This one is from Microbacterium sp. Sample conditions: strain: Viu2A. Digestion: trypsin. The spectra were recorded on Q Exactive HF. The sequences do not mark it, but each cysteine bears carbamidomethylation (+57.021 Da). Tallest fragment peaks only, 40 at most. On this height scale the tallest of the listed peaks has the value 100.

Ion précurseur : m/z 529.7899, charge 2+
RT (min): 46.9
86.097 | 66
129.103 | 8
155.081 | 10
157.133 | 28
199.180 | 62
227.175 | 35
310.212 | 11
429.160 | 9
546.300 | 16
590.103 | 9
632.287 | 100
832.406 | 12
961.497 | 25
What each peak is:
- y6, 632.287
- y8, 832.406
- b2, 227.175
- y1-H2O, 129.103
- b3-H2O, 310.212
- a2, 199.180
- internal-PTDD, 429.160
- imm. L/I, 86.097
Likeliest peptide: LLTVPTDDGK (confidence 0.60)
Measured neutral mass: 1057.565 Da